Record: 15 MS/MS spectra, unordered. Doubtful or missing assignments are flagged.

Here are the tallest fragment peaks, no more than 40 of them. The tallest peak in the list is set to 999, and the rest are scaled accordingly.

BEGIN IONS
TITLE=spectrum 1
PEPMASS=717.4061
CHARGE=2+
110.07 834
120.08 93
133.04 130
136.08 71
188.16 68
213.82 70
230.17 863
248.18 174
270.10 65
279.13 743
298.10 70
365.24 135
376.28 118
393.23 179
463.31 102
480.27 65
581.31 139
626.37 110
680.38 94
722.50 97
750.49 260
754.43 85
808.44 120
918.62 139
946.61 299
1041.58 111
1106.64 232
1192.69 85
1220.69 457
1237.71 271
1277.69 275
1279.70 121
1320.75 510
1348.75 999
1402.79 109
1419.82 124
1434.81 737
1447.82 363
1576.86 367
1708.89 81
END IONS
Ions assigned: 230.17 tag ion, 393.23 b1, 581.31 b3, 365.24 a1, 808.44 b5, 376.28 y1, 1041.58 y7, 626.37 y3, 463.31 y2, 680.38 b4, 754.43 y4, 136.08 Y immonium, 480.27 b2
What it could be:
#1 (tmt)-YSTVQYSK(tmt): 0.90
Residues whose order the peaks leave open: none

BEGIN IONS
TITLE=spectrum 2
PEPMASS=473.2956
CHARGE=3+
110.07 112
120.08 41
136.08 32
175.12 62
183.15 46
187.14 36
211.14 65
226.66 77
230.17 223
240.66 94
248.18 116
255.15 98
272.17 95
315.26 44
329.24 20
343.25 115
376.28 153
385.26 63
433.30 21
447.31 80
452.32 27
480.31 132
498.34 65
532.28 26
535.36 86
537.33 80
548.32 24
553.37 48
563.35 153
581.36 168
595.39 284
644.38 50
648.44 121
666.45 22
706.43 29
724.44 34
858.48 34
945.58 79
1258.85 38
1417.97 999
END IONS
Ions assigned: 230.17 tag ion, 376.28 y1, 447.31 y2, 644.38 b4, 858.48 b6, 329.24 b1
What it could be:
#1 (tmt)-VVSEVDIAK(tmt): 0.90
Residues whose order the peaks leave open: V2-E4, V5-D6

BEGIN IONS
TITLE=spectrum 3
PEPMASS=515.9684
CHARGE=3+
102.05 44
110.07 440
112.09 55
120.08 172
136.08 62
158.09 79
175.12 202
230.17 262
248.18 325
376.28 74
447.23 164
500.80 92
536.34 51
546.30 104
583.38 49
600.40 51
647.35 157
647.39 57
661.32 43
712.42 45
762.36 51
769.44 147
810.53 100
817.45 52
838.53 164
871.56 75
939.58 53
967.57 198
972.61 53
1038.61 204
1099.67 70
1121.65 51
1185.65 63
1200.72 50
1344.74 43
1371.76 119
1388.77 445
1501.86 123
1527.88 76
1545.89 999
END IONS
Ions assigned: 1545.89 p, 230.17 tag ion, 175.12 y1, 447.23 y4, 647.35 y6, 769.44 b5-NH3, 546.30 y5, 500.80 b7^2, 158.09 y1-NH3, 1099.67 b8, 112.09 R-NH3 immonium, 817.45 y8, 600.40 b3, 1200.72 b9, 583.38 b3-NH3, 712.42 b4-NH3, 102.05 E immonium
What it could be:
#1 (tmt)-TLREGITVTGNR: 0.99
Residues whose order the peaks leave open: T1-R3, G5-I6, G10-N11

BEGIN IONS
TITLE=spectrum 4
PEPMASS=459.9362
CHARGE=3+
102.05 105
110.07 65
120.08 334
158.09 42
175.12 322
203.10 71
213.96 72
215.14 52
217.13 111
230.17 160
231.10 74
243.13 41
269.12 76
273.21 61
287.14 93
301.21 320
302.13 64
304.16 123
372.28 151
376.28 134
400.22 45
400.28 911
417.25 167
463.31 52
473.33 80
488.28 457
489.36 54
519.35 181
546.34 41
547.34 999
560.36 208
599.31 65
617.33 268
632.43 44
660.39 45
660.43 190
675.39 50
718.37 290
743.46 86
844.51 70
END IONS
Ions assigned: 547.34 b3, 400.28 b2, 488.28 y4, 120.08 F immonium, 175.12 y1, 301.21 b1, 718.37 y6, 617.33 y5, 660.43 b4, 519.35 a3, 417.25 y3, 230.17 tag ion, 372.28 a2, 304.16 y2, 102.05 E immonium, 287.14 y2-NH3, 743.46 b5-H2O, 231.10 int TE, 203.10 int TE-CO, 599.31 y5-H2O, 302.13 int TEA, 273.21 a1, 215.14 int LT, 400.22 y3-NH3, 632.43 a4, 158.09 y1-NH3, 243.13 int LE
What it could be:
#1 (tmt)-AVFLTEALER: 0.99
Residues whose order the peaks leave open: none

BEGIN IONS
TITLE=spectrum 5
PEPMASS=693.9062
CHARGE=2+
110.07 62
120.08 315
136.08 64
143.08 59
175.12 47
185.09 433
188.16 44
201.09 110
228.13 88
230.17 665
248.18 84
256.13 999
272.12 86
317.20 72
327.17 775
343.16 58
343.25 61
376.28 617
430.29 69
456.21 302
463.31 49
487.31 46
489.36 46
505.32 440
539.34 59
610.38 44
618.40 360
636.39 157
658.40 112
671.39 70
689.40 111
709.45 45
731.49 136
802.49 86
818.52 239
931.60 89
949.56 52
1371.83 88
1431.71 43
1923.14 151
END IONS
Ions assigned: 256.13 b3, 327.17 b4, 230.17 tag ion, 376.28 y1, 505.32 y2, 185.09 b2, 618.40 y3, 456.21 b5, 818.52 y5, 731.49 y4, 201.09 int AE, 931.60 y6, 228.13 a3, 272.12 int AAE, 143.08 int AA, 343.16 int AAAE, 487.31 y2-H2O
What it could be:
#1 (ac)-AAAAELSLLEK(tmt): 0.99
Residues whose order the peaks leave open: A1-A2

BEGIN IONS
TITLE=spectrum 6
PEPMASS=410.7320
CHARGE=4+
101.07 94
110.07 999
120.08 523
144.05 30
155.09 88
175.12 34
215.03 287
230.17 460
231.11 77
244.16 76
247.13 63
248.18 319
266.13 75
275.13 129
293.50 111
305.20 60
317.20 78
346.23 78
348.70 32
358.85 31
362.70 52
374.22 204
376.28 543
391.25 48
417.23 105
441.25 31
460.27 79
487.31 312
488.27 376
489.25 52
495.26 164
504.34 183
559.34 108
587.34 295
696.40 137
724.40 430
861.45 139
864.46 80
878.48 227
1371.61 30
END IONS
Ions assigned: 110.07 H immonium, 376.28 y1, 120.08 F immonium, 230.17 tag ion, 724.40 b5, 488.27 b3, 487.31 y2-NH3, 587.34 b4, 374.22 b2, 504.34 y2, 495.26 b7^2, 861.45 b6, 696.40 a5, 275.13 int HH, 559.34 a4, 101.07 Q immonium, 460.27 a3, 346.23 a2, 317.20 b1, 244.16 y2-NH3^2, 266.13 int HQ, 247.13 int HH-CO, 362.70 b5^2
What it could be:
#1 (tmt)-SGNVHHQFQK(tmt): 0.99
Residues whose order the peaks leave open: none

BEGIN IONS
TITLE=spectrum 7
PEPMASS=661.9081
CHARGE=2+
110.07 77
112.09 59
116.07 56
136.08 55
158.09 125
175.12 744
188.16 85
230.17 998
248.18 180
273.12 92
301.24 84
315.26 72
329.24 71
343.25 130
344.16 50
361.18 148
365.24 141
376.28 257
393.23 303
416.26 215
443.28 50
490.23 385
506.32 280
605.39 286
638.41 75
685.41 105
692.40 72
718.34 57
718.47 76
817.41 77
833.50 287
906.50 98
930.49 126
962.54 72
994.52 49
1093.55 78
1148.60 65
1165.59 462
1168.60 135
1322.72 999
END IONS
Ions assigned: 230.17 tag ion, 393.23 b1, 833.50 b5, 605.39 b3, 506.32 b2, 376.28 y1, 365.24 a1, 718.47 b4, 136.08 Y immonium
What it could be:
#1 (tmt)-YLVIDNK(tmt): 0.80
#2 none of these: 0.20

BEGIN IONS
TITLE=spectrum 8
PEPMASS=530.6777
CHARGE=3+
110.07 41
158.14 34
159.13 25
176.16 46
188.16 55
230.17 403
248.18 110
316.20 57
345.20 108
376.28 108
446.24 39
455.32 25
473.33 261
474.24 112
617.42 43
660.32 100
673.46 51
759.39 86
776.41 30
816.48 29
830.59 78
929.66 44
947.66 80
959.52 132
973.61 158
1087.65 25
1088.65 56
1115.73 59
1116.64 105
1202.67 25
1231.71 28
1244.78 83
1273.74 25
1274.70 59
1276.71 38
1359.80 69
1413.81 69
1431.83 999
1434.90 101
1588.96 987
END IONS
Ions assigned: 230.17 tag ion, 973.61 b5, 376.28 y1, 617.42 y3
What it could be:
#1 (tmt)-SLK(tmt)ADLQK(tmt): 0.90
Residues whose order the peaks leave open: S1-D5, L6-Q7

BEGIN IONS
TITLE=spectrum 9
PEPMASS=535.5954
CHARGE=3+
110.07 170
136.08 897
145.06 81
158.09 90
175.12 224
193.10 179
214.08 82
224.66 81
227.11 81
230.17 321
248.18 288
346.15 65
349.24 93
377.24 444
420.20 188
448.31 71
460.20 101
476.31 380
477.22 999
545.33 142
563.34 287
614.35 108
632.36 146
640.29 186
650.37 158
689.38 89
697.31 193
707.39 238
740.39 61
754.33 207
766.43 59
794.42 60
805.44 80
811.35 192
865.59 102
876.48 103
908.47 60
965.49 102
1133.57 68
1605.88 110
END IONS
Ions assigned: 477.22 y5, 136.08 Y immonium, 377.24 b1, 476.31 b2, 230.17 tag ion, 563.34 b3, 707.39 b5, 175.12 y1, 754.33 y8, 697.31 y7, 811.35 y9, 420.20 y4, 640.29 y6, 650.37 b4, 632.36 b4-H2O, 545.33 b3-H2O, 965.49 b9, 460.20 y5-NH3, 349.24 a1, 158.09 y1-NH3, 689.38 b5-H2O, 145.06 int SG, 448.31 a2, 346.15 y3-NH3, 908.47 b8, 794.42 b6, 766.43 a6
What it could be:
#1 (tmt)-FVSSGSGGGYGGGMR: 0.99
Residues whose order the peaks leave open: G12-M14

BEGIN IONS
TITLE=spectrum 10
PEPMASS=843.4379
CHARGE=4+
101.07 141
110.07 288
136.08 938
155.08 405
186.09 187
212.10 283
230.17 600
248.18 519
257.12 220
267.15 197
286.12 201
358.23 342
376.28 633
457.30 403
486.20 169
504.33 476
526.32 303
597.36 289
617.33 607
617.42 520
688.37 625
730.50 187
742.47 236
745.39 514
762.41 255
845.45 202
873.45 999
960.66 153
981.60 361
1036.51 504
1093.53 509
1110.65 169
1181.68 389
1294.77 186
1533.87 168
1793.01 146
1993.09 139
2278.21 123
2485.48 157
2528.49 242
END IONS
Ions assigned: 873.45 b6, 136.08 Y immonium, 376.28 y1, 688.37 b4, 617.33 b3, 230.17 tag ion, 617.42 y3, 745.39 b5, 1093.53 b8, 1036.51 b7, 504.33 y2, 155.08 int GP, 457.30 b2, 1181.68 y8, 981.60 y6, 358.23 b1, 110.07 H immonium, 212.10 int GPG, 257.12 int QQ, 845.45 a6, 286.12 int PGM, 730.50 y4, 186.09 int GQ, 1294.77 y9, 486.20 int PGMAE, 1110.65 y7, 1533.87 y11-NH3, 1793.01 y13, 101.07 Q immonium, 1993.09 y15, 2278.21 y18
What it could be:
#1 (tmt)-QVC(cam)AGQYGPGMAELEQQIAEHNILQK(tmt): 0.99
Residues whose order the peaks leave open: P9-M11, A12-E13, L14-Q17, H21-N22

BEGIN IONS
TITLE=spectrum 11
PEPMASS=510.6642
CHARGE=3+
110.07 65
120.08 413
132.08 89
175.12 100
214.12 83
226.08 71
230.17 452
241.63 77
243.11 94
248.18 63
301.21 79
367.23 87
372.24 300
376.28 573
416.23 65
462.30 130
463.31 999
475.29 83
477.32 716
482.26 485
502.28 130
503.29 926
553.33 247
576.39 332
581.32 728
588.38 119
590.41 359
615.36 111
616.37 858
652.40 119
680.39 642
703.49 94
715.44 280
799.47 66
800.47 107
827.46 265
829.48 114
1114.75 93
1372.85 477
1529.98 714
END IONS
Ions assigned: 1529.98 p, 230.17 tag ion, 800.47 b6, 175.12 y1, 1114.75 y8, 301.21 b1, 416.23 b2
What it could be:
#1 (tmt)-ADSLLAVVK(tmt)R: 0.65
#2 none of these: 0.35

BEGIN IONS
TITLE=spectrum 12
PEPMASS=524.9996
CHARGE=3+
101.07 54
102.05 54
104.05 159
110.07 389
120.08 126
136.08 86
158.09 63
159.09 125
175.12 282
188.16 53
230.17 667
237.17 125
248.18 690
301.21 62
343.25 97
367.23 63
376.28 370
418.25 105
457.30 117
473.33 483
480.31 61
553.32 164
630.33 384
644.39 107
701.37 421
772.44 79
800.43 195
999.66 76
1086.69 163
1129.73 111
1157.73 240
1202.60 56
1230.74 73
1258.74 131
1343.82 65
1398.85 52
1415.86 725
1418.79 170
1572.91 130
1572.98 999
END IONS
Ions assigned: 1572.98 p, 230.17 tag ion, 175.12 y1, 1157.73 b7, 1086.69 b6, 1129.73 a7, 343.25 b1, 999.66 b5, 1230.74 y9, 158.09 y1-NH3, 102.05 E immonium, 101.07 Q immonium
What it could be:
#1 (tmt)-LLK(tmt)GESALQR: 0.90
Residues whose order the peaks leave open: L2-E5, L8-Q9

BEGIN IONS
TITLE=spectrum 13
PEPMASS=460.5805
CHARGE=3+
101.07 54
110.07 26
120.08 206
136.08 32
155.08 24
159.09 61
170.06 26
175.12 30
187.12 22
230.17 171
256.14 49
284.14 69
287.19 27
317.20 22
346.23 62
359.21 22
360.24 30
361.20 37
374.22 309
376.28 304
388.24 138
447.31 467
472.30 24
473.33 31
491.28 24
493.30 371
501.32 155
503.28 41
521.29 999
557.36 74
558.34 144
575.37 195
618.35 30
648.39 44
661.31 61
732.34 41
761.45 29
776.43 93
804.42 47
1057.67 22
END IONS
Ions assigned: 120.08 F immonium, 230.17 tag ion, 501.32 b3, 388.24 b2, 661.31 y5, 159.09 W immonium, 648.39 b4, 732.34 y6, 361.20 y2, 473.33 a3, 175.12 y1, 360.24 a2, 317.20 b1
What it could be:
#1 (tmt)-SALFAGNEWR: 0.99
Residues whose order the peaks leave open: G6-E8

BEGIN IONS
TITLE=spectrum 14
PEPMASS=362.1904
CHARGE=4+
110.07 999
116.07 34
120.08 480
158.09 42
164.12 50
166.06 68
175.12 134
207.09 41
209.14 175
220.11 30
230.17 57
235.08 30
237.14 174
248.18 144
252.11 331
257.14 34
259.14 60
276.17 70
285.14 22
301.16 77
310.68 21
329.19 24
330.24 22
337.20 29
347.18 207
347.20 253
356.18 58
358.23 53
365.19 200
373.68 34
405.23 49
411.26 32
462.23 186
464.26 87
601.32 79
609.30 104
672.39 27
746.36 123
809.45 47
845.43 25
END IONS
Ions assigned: 175.12 y1, 746.36 y6, 601.32 b3, 230.17 tag ion, 358.23 b1, 158.09 y1-NH3, 373.68 y6^2, 845.43 y7, 330.24 a1
What it could be:
#1 (tmt)-QNEVNAAWER: 0.90
Residues whose order the peaks leave open: N2-E3, N5-E9

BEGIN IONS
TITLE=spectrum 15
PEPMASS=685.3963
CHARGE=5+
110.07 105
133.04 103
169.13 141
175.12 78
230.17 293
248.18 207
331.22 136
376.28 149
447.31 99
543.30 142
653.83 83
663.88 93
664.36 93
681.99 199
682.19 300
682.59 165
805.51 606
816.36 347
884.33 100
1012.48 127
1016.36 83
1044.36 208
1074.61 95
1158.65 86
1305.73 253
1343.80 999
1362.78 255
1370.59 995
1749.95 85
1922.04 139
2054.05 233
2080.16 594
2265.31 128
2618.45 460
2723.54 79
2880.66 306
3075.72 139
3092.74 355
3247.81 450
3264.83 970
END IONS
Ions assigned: 1343.80 y10, 805.51 y5, 2080.16 b14, 2618.45 b19, 3092.74 y23, 2880.66 y21, 682.19 p-NH3^5 M+1, 230.17 tag ion, 681.99 p-NH3^5, 543.30 b3, 3075.72 y23-NH3, 331.22 b1, 2265.31 y17, 1074.61 y8, 1158.65 b7, 175.12 y1
What it could be:
#1 (tmt)-TPDGNK(tmt)SPAPK(tmt)PSDLRPGDVSSK(tmt)R: 0.90
Residues whose order the peaks leave open: P2-D3, G4-S7, P8-D14, L15-R16, P17-D19, V20-K23

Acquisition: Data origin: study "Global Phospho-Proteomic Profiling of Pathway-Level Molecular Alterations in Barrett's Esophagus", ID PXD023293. Organism: Homo sapiens. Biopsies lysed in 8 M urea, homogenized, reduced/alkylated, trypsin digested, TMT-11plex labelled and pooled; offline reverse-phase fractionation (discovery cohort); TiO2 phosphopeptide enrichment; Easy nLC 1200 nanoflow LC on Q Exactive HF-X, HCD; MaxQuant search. Peptides were produced with trypsin as the protease. MS instrument: Q Exactive HF-X. Peaks come from MaxQuant's processed lists, in which most multiply charged fragments are given as 1+.